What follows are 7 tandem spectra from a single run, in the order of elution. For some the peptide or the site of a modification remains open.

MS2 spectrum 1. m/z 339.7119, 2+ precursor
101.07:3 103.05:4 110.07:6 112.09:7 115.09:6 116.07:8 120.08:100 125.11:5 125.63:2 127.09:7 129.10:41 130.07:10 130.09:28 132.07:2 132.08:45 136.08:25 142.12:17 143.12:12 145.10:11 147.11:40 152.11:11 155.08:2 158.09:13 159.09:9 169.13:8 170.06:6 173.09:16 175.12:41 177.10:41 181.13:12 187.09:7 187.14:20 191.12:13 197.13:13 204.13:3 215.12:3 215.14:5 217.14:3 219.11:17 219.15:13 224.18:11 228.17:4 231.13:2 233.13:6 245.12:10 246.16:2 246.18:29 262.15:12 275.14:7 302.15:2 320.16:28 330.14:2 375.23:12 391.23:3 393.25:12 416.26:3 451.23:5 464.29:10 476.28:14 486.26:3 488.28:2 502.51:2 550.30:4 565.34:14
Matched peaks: -
Peptide: unidentified
Neutral mass: 677.409 Da

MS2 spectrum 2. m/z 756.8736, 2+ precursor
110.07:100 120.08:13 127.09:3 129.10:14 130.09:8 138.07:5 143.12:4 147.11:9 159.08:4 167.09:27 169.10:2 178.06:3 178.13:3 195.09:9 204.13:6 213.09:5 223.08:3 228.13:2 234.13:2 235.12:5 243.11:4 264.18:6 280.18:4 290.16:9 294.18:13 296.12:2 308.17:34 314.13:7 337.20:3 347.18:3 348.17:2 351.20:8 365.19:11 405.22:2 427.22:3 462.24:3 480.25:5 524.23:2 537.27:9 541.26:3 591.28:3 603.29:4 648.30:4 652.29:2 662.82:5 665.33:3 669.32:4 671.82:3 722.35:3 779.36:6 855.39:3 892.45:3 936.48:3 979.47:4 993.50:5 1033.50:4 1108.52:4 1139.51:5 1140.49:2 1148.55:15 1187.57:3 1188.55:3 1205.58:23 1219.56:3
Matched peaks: y1+ +K at 147.11, y2+ +F at 294.18, y3+ +E[Carbamidomethyl] at 480.25, y4+ +G at 537.27, y5+ +Q at 665.33, y6+ +N at 779.36, y7+ +L at 892.45, y8+ +T at 993.50, y9+ +D at 1108.52, y10+ +P at 1205.58, y10++ at 603.29, y11++ +H at 671.82, b3+ +LGH at 308.17, b10+ at 1033.50, b11+ +E[Carbamidomethyl] at 1219.56, y1-H2O+ at 129.10, y1-NH3+ at 130.09, y3-H2O+ at 462.24, y5-NH3+ at 648.30, y10-H2O+ at 1187.57, y10-NH3+ at 1188.55, y11-H2O++ at 662.82, b3-H2O+ at 290.16, a2+ at 143.12, a3+ at 280.18, internal GH-CO at 167.09, internal GH at 195.09, internal PD at 213.09, internal LN at 228.13, internal HP at 235.12, internal NQ at 243.11, internal PDT-H2O at 296.12, internal PDT at 314.13, internal PDTL at 427.22, internal PDTLN at 541.26, internal PDTLNQ at 669.32, imm H at 110.07, imm F at 120.08
Peptide: LGHPDTLNQGE[Carbamidomethyl]FK
Assignment confidence: probable, 90%
Other possibilities: none found
Modified residues: carbamidomethylation on E11
Precursor error: -2.8 ppm
Taxon: Homo sapiens
Neutral mass: 1511.733 Da

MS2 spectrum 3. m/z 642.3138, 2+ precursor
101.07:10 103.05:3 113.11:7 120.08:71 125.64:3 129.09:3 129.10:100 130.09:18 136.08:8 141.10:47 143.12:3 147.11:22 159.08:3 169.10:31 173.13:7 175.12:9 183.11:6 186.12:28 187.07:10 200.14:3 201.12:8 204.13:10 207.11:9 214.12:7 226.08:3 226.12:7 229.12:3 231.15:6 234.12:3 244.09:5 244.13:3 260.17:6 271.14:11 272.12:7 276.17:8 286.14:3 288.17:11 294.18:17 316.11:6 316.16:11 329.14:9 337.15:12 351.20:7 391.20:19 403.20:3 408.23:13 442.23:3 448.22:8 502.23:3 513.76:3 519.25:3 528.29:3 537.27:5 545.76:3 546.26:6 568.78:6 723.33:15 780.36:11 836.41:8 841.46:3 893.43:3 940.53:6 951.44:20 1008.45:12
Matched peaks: y1+ +K at 147.11, y2+ +F at 294.18, y3+ +N at 408.23, y4+ +E at 537.27, y6+ +GE at 723.33, y7+ +L at 836.41, y8+ +D at 951.44, y9++ +K[Carbamidomethyl] at 568.78, b3+ +FK[Carbamidomethyl]D at 448.22, y1-H2O+ at 129.10, y1-NH3+ at 130.09, y2-H2O+ at 276.17, y3-NH3+ at 391.20, y4-H2O+ at 519.25, b2-NH3+ at 316.16, internal DLG at 286.14, internal GEE at 316.11, imm F at 120.08
Peptide: FK[Carbamidomethyl]DLGEENFK
Assignment confidence: possible, 40%
Other possibilities: [Carbamidomethyl]-FKDLGEENFK - unlikely, 30%
Neutral mass: 1282.613 Da

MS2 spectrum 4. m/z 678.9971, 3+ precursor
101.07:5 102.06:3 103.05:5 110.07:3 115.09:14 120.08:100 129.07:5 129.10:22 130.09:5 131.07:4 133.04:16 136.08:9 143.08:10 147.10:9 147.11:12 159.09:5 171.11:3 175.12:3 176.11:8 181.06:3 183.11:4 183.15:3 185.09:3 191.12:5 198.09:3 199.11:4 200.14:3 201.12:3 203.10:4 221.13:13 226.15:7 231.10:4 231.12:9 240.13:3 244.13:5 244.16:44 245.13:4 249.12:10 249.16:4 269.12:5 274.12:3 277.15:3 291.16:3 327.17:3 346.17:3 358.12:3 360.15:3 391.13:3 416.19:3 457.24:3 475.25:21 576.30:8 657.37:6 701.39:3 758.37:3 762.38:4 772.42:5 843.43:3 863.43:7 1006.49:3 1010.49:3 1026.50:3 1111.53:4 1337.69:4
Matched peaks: -
Peptide: not identified
Neutral mass: 2033.969 Da

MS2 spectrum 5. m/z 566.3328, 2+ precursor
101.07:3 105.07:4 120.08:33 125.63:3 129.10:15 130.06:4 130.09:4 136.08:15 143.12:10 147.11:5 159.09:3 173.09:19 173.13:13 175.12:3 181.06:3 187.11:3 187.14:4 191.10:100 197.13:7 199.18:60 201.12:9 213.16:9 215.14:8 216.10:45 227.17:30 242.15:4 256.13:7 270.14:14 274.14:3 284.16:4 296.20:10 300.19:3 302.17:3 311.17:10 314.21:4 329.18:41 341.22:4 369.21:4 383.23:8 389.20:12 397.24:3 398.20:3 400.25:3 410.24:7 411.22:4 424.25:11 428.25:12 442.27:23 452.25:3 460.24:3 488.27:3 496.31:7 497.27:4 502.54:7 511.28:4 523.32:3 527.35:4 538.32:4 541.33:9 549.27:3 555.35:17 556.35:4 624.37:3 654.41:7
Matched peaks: y1+ +R at 175.12, b2+ +QS at 216.10, b3+ +L at 329.18, b4+ +V at 428.25, b5+ +L at 541.33, b3-H2O+ at 311.17, b4-H2O+ at 410.24, b4-NH3+ at 411.22, b5-H2O+ at 523.32, a1+ at 101.07, a4+ at 400.25
Peptide: QSLVLERQR with an M+3 precursor
Assignment confidence: probable, 90%
Other possibilities: none found
Modified residues: none
Taxon: Homo sapiens
Neutral mass: 1130.651 Da (M+3 peak)

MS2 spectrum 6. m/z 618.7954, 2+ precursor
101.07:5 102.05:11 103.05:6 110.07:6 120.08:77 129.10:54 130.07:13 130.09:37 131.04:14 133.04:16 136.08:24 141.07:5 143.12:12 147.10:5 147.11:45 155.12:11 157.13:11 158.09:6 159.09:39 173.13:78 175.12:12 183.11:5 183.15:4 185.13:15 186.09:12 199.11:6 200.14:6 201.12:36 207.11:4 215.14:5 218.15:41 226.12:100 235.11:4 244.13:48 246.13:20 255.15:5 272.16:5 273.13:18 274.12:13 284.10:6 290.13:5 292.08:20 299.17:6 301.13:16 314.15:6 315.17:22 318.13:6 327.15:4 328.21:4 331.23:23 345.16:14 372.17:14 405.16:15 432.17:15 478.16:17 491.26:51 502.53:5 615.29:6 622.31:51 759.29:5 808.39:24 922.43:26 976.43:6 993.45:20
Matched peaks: y1+ +K at 147.11, y7+ at 808.39, y8+ +N at 922.43, y9+ +A at 993.45, b2+ +[Carbamyl]-LS at 244.13, b3+ +A at 315.17, y1-NH3+ at 130.09, y9-NH3+ at 976.43, b2-H2O+ at 226.12, a1+ at 129.10, imm Q at 101.07, imm F at 120.08
Peptide: [Carbamyl]-LSANSQSPDFK
Assignment confidence: unlikely, 35%
Other possibilities: none found
Neutral mass: 1235.576 Da

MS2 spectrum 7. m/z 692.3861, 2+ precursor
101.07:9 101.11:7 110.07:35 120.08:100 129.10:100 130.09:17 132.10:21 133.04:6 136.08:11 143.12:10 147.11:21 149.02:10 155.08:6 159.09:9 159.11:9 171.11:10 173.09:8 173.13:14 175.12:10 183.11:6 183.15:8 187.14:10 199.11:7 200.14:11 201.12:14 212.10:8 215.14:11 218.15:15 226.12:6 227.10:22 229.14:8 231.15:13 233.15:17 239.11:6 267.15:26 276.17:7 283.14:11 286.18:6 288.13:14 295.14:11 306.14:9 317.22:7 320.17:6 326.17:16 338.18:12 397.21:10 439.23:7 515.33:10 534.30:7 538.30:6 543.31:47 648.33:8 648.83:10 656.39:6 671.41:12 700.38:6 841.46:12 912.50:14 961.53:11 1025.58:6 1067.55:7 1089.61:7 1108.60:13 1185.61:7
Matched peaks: y1+ +K at 147.11, y2+ +A at 218.15, y3+ +V at 317.22, y5+ +PE at 543.31, y9+ at 961.53, y10+ +F at 1108.60, b2+ +KF at 276.17, b7+ at 841.46, b9+ +PE at 1067.55, y1-H2O+ at 129.10, y1-NH3+ at 130.09, y2-H2O+ at 200.14, y2-NH3+ at 201.12, a1+ at 101.11, internal FGT-H2O at 288.13, internal FGT at 306.14, internal PEV at 326.17, internal PEVA at 397.21, imm F at 120.08
Peptide: KFFGTFLPEVAK
Assignment confidence: confident, 99%
Other possibilities: none found
Modified residues: none
Precursor error: -1.6 ppm
Taxon: Homo sapiens
Neutral mass: 1382.758 Da

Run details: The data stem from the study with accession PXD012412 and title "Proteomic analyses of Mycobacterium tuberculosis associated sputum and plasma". Species listed for the study: Mycobacterium tuberculosis and Homo sapiens. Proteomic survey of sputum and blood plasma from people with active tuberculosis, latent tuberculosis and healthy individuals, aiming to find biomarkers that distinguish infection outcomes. Recorded for this sample: extract: FASP tryptic digest. For digestion, trypsin was used. Fragment spectra were generated by HCD and measured on Q Exactive.